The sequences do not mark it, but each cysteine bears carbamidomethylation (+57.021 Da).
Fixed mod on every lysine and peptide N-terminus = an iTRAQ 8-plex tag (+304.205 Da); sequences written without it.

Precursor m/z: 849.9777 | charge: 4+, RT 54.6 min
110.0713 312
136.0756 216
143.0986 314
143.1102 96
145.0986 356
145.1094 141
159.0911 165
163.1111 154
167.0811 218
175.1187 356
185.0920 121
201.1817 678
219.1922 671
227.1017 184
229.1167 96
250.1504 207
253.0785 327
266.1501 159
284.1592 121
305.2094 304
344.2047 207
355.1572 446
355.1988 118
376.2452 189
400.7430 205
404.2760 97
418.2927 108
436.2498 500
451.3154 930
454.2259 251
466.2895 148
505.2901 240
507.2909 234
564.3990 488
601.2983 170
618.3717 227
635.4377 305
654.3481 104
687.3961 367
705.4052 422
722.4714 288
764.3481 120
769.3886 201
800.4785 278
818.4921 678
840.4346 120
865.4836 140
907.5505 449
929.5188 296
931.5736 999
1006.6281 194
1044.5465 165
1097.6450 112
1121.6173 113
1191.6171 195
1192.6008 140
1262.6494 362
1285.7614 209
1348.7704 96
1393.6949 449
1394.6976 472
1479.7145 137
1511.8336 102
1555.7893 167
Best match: AEISILPSVAPEQVFYGGEVVGQSAIK - 99%
Monoisotopic mass: 3395.8802 Da | Precursor error: +0.4 ppm | Explained intensity: 46% | Cleavages seen: 13 of 26 | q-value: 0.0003 | Protein: Uncharacterized protein (C7M84_006261, A0A423TFQ5) | Location: 743-769 | Taxon: Penaeus vannamei | Residues whose order the peaks leave open: P7-A10, P11-Y16, G17-V21, G22-Q23
Ions assigned:
110.0713 312 ?
136.0756 216 Imm-Y
143.0986 314 ?
143.1102 96 ?
145.0986 356 ?
145.1094 141 ?
159.0911 165 ?
163.1111 154 ?
167.0811 218 ?
175.1187 356 ?
185.0920 121 ?
201.1817 678 ?
219.1922 671 ?
227.1017 184 ?
229.1167 96 ?
250.1504 207 ?
253.0785 327 ?
266.1501 159 internal-PSV-18
284.1592 121 internal-PSV
305.2094 304 whole tag
344.2047 207 ?
355.1572 446 internal-PEQ
355.1988 118 internal-PSVA
376.2452 189 b1
400.7430 205 ?
404.2760 97 ?
418.2927 108 ?
436.2498 500 ?
451.3154 930 y1
454.2259 251 internal-PEQV
466.2895 148 ?
505.2901 240 b2
507.2909 234 ?
564.3990 488 y2
601.2983 170 internal-PEQVF
618.3717 227 b3
635.4377 305 y3
654.3481 104 ?
687.3961 367 b4-18
705.4052 422 b4
722.4714 288 y4
764.3481 120 ?
769.3886 201 ?
800.4785 278 b5-18
818.4921 678 b5
840.4346 120 ?
865.4836 140 ?
907.5505 449 y6
929.5188 296 ?
931.5736 999 b6
1006.6281 194 ?
1044.5465 165 ?
1097.6450 112 b8-18
1121.6173 113 ?
1191.6171 195 ?
1192.6008 140 ?
1262.6494 362 ?
1285.7614 209 b10
1348.7704 96 y11
1393.6949 449 ?
1394.6976 472 ?
1479.7145 137 ?
1511.8336 102 ?
1555.7893 167 ?

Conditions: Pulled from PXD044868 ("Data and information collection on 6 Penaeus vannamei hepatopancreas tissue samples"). In terms of species, the sample is from Penaeus vannamei. The sample: material: hepatopancreas; treatment: white spot syndrome virus infection; time: 12 h post infection. Protein cleavage by trypsin. Spectra from Q Exactive HF.